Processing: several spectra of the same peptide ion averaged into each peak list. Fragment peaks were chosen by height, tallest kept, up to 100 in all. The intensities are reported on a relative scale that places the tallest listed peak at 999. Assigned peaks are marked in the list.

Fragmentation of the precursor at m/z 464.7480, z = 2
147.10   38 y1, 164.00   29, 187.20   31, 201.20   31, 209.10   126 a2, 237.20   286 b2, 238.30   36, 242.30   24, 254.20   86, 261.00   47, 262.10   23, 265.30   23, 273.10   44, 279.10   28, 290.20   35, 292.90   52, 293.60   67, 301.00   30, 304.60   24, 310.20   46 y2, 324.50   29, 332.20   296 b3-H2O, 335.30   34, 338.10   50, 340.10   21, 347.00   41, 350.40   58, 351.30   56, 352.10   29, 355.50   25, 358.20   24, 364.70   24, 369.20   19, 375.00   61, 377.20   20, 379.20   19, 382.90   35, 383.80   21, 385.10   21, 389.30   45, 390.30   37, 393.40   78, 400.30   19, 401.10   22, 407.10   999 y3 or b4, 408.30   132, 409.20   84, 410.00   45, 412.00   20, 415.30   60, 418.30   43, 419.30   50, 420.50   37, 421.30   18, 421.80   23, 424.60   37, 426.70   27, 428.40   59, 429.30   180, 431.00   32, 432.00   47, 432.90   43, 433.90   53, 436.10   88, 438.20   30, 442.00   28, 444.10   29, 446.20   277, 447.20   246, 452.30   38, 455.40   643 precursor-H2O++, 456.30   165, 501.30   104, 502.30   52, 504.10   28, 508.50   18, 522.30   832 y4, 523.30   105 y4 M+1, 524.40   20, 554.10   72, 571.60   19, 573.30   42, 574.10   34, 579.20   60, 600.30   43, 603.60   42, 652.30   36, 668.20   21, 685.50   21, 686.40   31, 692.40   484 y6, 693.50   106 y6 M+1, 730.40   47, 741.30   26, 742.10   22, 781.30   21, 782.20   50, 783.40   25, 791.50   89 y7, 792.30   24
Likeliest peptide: HVIGDPYK
How sure: 0.99
Theoretical neutral mass: 927.4814 Da
Matched intensity: 49%
Backbone bonds with an ion: 5 of 7
Species: Schizosaccharomyces pombe
Residues whose order the peaks leave open: I3-G4, D5-P6

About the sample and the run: Sample origin: Schizosaccharomyces pombe. Ions fragmented via CID. Fragment m/z values are accurate only to about 0.5.